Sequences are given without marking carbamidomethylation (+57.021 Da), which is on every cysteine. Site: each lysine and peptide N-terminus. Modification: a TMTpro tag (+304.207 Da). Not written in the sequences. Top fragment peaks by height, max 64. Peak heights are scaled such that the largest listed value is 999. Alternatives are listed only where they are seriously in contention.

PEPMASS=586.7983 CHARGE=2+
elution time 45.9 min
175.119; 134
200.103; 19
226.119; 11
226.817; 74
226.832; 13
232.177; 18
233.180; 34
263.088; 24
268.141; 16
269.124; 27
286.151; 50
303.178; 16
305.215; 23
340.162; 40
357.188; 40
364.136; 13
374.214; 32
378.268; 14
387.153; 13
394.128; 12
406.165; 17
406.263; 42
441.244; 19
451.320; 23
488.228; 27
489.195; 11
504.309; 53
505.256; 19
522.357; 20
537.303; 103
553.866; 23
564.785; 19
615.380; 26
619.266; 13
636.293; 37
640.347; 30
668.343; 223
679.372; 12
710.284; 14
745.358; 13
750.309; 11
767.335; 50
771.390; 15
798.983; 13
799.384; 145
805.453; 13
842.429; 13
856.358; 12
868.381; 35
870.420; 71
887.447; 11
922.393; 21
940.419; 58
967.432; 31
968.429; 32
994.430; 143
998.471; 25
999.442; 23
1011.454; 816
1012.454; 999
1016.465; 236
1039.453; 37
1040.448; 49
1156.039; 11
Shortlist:
  TMMMAQR	99%
Chemical formula: C41[13C]7H86N12[15N]2O13S3; Calculated monoisotopic mass: 1171.5836 Da; Share of listed intensity explained: 27%; Bonds covered: 6 of 6; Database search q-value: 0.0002; Stretches of unproven order: none
Assignments:
175.119 → y1
286.151 → y2-NH3
303.178 → y2
305.215 → intact tag
357.188 → y3-NH3
374.214 → y3
378.268 → a1
394.128 → int. MMM
406.263 → b1
488.228 → y4-NH3
505.256 → y4
537.303 → b2
619.266 → y5-NH3
636.293 → y5
640.347 → a3
668.343 → b3
750.309 → y6-NH3
767.335 → y6
771.390 → a4
799.384 → b4
842.429 → a5
870.420 → b5
998.471 → b6

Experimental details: The proteins underwent trypsin digestion. Instrument | Orbitrap Fusion Lumos.